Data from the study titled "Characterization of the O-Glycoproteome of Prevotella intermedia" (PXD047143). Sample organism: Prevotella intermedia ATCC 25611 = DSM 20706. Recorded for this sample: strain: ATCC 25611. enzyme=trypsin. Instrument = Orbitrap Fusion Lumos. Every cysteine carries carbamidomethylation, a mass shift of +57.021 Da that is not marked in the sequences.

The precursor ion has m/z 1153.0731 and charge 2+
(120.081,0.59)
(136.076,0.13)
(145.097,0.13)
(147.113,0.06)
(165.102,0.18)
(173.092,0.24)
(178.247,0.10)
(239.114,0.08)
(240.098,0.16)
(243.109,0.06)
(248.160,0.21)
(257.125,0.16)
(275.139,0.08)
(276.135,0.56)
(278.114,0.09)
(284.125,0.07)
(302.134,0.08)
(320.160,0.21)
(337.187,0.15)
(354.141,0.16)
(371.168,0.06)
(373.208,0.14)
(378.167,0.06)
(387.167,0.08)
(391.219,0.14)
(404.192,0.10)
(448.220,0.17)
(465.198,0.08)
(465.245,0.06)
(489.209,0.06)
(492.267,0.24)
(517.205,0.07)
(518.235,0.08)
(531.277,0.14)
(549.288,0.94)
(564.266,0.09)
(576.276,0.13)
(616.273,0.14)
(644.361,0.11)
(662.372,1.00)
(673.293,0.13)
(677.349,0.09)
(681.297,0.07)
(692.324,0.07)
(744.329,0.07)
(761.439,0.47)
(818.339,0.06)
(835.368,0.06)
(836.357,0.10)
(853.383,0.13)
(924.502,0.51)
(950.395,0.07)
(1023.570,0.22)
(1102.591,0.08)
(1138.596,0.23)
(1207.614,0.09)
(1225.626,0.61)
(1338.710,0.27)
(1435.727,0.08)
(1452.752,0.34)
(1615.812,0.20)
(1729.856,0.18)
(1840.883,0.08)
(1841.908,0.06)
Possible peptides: {"TAFQQNYNLSDVYVLGTE(+14.02)TK": 0.90}
Mods: methylation on E18
Elemental formula: C103H157N25O35
Theoretical neutral mass: 2304.1274 Da
Error: +1.8 ppm
Bonds covered: 18 of 19
Source protein: Uncharacterized protein (CUB97_08005, A0A2D3M5J7)
Ions assigned:
(120.081,0.59) <F immonium>
(136.076,0.13) <Y immonium>
(145.097,0.13) <a2>
(147.113,0.06) <y1>
(165.102,0.18) <n/a>
(173.092,0.24) <b2>
(178.247,0.10) <n/a>
(239.114,0.08) <n/a>
(240.098,0.16) <n/a>
(243.109,0.06) <internal-QN>
(248.160,0.21) <y2>
(257.125,0.16) <internal-QQ>
(275.139,0.08) <n/a>
(276.135,0.56) <internal-FQ>
(278.114,0.09) <internal-NY>
(284.125,0.07) <internal-SDV-H2O>
(302.134,0.08) <internal-SDV>
(320.160,0.21) <b3>
(337.187,0.15) <n/a>
(354.141,0.16) <n/a>
(371.168,0.06) <internal-QQN>
(373.208,0.14) <y3-H2O>
(378.167,0.06) <internal-DVY>
(387.167,0.08) <n/a>
(391.219,0.14) <y3>
(404.192,0.10) <internal-FQQ>
(448.220,0.17) <b4>
(465.198,0.08) <internal-SDVY>
(465.245,0.06) <n/a>
(489.209,0.06) <n/a>
(492.267,0.24) <y4>
(517.205,0.07) <n/a>
(518.235,0.08) <internal-FQQN>
(531.277,0.14) <y5-H2O>
(549.288,0.94) <y5>
(564.266,0.09) <n/a>
(576.276,0.13) <b5>
(616.273,0.14) <n/a>
(644.361,0.11) <y6-H2O>
(662.372,1.00) <y6>
(673.293,0.13) <b6-NH3>
(677.349,0.09) <n/a>
(681.297,0.07) <n/a>
(692.324,0.07) <n/a>
(744.329,0.07) <n/a>
(761.439,0.47) <y7>
(818.339,0.06) <n/a>
(835.368,0.06) <b7-H2O>
(836.357,0.10) <b7-NH3>
(853.383,0.13) <b7>
(924.502,0.51) <y8>
(950.395,0.07) <b8-NH3>
(1023.570,0.22) <y9>
(1102.591,0.08) <n/a>
(1138.596,0.23) <y10>
(1207.614,0.09) <y11-H2O>
(1225.626,0.61) <y11>
(1338.710,0.27) <y12>
(1435.727,0.08) <y13-NH3>
(1452.752,0.34) <y13>
(1615.812,0.20) <y14>
(1729.856,0.18) <y15>
(1840.883,0.08) <y16-NH3>
(1841.908,0.06) <n/a>